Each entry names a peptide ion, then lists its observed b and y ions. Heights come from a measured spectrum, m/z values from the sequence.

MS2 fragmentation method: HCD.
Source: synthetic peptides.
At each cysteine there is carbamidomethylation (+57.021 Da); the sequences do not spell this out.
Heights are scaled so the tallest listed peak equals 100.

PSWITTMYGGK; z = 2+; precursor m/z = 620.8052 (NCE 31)
'147.11': 100 y1;
'185.09': 58 b2;
'204.13': 17 y2;
'261.16': 35 y3;
'371.17': 61 b3;
'424.22': 50 y4;
'555.26': 20 y5;
'572.28': 3 y10++;
'656.31': 29 y6;
'757.35': 63 y7;
'817.39': 3 b7;
'870.44': 63 y8;
'980.45': 5 b8;
'1056.52': 24 y9;
'1094.50': 5 b10;
'1143.55': 26 y10

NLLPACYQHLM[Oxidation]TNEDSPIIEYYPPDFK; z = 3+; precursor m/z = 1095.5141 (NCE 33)
'147.11': 6 y1;
'228.13': 38 b2;
'294.18': 10 y2;
'341.22': 32 b3;
'506.26': 7 y4;
'603.31': 100 y5;
'766.38': 15 y6;
'929.44': 7 y7;
'1058.48': 12 y8;
'1171.57': 10 y9;
'1284.65': 3 y10;
'1381.70': 4 y11

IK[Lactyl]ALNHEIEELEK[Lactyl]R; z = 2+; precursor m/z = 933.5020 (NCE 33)
'175.12': 63 y1;
'314.21': 64 b2;
'375.24': 63 y2;
'385.24': 100 b3;
'498.33': 11 b4;
'504.28': 11 y3;
'612.37': 6 b5;
'617.36': 27 y4;
'627.82': 24 y9++;
'684.84': 16 y10++;
'741.38': 7 y11++;
'746.40': 27 y5;
'749.43': 16 b6;
'776.90': 31 y12++;
'875.45': 52 y6;
'876.96': 25 y13++;
'878.47': 27 b7;
'988.53': 65 y7;
'991.56': 7 b8;
'1117.57': 59 y8;
'1120.60': 9 b9;
'1249.64': 7 b10;
'1254.63': 71 y9;
'1362.73': 8 b11;
'1368.68': 67 y10;
'1481.76': 26 y11;
'1552.80': 44 y12